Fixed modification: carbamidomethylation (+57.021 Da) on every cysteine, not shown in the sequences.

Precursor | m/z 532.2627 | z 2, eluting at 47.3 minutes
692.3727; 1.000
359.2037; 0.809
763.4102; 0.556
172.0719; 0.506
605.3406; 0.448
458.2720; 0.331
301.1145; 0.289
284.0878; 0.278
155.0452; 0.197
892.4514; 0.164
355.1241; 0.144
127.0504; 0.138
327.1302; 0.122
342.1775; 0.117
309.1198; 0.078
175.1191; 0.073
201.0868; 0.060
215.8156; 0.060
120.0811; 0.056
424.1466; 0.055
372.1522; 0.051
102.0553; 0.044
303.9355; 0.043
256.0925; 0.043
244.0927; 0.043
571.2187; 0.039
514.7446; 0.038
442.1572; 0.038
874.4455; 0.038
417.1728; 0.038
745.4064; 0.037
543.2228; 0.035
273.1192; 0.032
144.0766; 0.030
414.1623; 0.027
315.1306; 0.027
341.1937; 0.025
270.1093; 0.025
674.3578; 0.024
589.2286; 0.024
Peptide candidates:
1. GNEASFVPSR 0.99
Chemical formula: C45H70N14O16
Error: +1.3 ppm
Intensity explained: 88%
Backbone bonds with an ion: 7 of 9
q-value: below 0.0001
Source protein: Myosin-11 (Myh11, O08638)
Protein's organism: Mus musculus
Measured neutral mass: 1062.511 Da
Residues the ladder does not order: G1-N2, P8-S9
Annotation:
692.3727; 1.000 (y(6))
359.2037; 0.809 (y(3))
763.4102; 0.556 (y(7))
172.0719; 0.506 (b(2))
605.3406; 0.448 (y(5))
458.2720; 0.331 (y(4))
301.1145; 0.289 (b(3))
284.0878; 0.278 (b(3)-NH3)
155.0452; 0.197 (b(2)-NH3)
892.4514; 0.164 (y(8))
355.1241; 0.144 (b(4)-NH3)
127.0504; 0.138 (?)
327.1302; 0.122 (?)
342.1775; 0.117 (y(3)-NH3)
309.1198; 0.078 (?)
175.1191; 0.073 (y(1))
201.0868; 0.060 (int EA)
215.8156; 0.060 (?)
120.0811; 0.056 (F immonium)
424.1466; 0.055 (?)
372.1522; 0.051 (b(4))
102.0553; 0.044 (E immonium)
303.9355; 0.043 (?)
256.0925; 0.043 (?)
244.0927; 0.043 (int NE)
571.2187; 0.039 (?)
514.7446; 0.038 (?)
442.1572; 0.038 (b(5)-NH3)
874.4455; 0.038 (y(8)-H2O)
417.1728; 0.038 (?)
745.4064; 0.037 (y(7)-H2O)
543.2228; 0.035 (?)
273.1192; 0.032 (a(3))
144.0766; 0.030 (a(2))
414.1623; 0.027 (?)
315.1306; 0.027 (int NEA)
341.1937; 0.025 (y(3)-H2O)
270.1093; 0.025 (?)
674.3578; 0.024 (y(6)-H2O)
589.2286; 0.024 (b(6)-NH3)

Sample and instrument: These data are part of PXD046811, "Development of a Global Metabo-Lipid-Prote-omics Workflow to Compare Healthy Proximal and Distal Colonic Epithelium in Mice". The origin of the sample is Mus musculus. Experimental condition: genotype: wild type; health: healthy. The proteins underwent trypsin digestion. Instrument = Q Exactive HF-X; fragmentation = HCD.